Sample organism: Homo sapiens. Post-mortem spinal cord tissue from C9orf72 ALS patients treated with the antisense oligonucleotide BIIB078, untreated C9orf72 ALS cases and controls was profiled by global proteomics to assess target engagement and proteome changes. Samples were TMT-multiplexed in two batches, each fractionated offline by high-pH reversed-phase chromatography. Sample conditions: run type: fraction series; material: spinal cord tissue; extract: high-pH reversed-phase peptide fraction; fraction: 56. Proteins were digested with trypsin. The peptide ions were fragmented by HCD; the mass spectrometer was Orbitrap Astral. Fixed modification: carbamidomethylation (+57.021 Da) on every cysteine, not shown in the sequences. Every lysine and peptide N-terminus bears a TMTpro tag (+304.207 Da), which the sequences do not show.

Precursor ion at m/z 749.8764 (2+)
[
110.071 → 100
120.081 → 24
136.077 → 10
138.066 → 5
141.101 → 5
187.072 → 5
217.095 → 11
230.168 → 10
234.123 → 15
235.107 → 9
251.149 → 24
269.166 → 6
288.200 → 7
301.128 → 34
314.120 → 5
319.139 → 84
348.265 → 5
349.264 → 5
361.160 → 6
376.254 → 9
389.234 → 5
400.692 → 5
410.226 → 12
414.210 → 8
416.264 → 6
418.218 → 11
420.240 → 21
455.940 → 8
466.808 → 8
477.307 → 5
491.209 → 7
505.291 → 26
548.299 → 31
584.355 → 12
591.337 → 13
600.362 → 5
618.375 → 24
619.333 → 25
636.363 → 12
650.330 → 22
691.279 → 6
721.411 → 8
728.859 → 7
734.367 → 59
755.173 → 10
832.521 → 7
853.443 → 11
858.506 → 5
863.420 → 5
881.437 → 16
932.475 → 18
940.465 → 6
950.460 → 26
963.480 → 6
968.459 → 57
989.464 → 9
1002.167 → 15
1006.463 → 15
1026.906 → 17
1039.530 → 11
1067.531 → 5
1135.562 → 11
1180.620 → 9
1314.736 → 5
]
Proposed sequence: DQADFSVLHY
Confidence: very strong
PTMs: only the fixed ones
Formula: C62[13C]7H100N14[15N]2O21
Calculated mass: 1497.7424 Da
Cleavages seen: 8 of 9
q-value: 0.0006
Source protein: Myosin-14 (MYH14, Q7Z406)
Residues: 590-599
Organism: Homo sapiens
Measured neutral mass: 1497.738 Da
Peptide ends: one end was not made by the enzyme
Residues the ladder does not order: H9-Y10
Marked peaks:
  110.071 immonium H
  120.081 immonium F
  136.077 immonium Y
  187.072 AD internal
  217.095 FS-H2O internal
  235.107 FS internal
  251.149 LH internal
  301.128 y2-H2O
  319.139 y2
  414.210 y3-H2O
  420.240 b1
  548.299 b2
  591.337 a3
  619.333 b3
  650.330 b9-H2O^2+
  734.367 b4
  863.420 b5-H2O
  881.437 b5
  940.465 a6
  950.460 b6-H2O
  968.459 b6
  1039.530 a7
  1067.531 b7
  1180.620 b8